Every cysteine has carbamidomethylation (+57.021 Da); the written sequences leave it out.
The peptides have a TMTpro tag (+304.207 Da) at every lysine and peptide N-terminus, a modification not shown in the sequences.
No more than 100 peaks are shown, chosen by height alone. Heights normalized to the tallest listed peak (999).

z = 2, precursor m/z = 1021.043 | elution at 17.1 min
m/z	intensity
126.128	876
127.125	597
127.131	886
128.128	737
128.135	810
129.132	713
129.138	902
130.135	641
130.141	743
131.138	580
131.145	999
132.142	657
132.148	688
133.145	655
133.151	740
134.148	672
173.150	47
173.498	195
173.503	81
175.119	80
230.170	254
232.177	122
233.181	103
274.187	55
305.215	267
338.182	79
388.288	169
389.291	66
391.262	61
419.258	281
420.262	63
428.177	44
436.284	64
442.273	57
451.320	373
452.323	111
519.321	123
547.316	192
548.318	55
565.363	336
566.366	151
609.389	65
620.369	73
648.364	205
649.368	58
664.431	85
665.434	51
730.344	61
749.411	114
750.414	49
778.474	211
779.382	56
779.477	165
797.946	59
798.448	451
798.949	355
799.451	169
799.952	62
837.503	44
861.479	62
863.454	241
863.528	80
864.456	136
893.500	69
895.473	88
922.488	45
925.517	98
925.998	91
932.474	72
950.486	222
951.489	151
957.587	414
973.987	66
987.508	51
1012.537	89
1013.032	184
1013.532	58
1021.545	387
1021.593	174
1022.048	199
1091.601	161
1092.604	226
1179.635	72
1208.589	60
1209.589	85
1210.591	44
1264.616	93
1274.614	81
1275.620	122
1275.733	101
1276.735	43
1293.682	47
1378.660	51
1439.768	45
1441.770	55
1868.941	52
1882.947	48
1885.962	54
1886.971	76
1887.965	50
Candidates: {"NQTTNSPTDNVNK": "confident, 99%"}
Mods: only the fixed ones | Chemical formula: C72[13C]14H143N21[15N]4O31 | Bond coverage: 11 of 12 | Observed mass: 2040.071 Da
Ion assignments: y1 451.320, y2 565.363, y3 664.431, y4 778.474, y5 893.500, y7 1091.601, b1 419.258, b2 547.316, b3 648.364, b4 749.411, b5 863.454, b6 950.486, b6-H2O 932.474, a1 391.262, a2 519.321, a3 620.369, a6 922.488, precursor-NH3 2+ 1012.537, int PTDN 428.177, whole tag 305.215, tag reporter 126.128, tag reporter 127.125, tag reporter 127.131, tag reporter 128.128, tag reporter 128.135, tag reporter 129.132, tag reporter 129.138, tag reporter 130.135, tag reporter 130.141, tag reporter 131.138, tag reporter 131.145, tag reporter 132.142, tag reporter 132.148, tag reporter 133.145, tag reporter 133.151, tag reporter 134.148, b1 isotope 420.262, y1 isotope 452.323, b2 isotope 548.318, y2 isotope 566.366, b3 isotope 649.368, y3 isotope 665.434, b4 isotope 750.414, y4 isotope 779.477, b5 isotope 864.456, b6 isotope 951.489, precursor-NH3 2+ isotope 1013.032, precursor-NH3 2+ 2nd isotope 1013.532

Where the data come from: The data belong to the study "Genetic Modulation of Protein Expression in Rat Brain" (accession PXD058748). Taxonomy: Rattus norvegicus. The sample: material: whole brain. Protein digestion was performed with trypsin. The peptide ions were fragmented by HCD; the mass spectrometer was Orbitrap Fusion.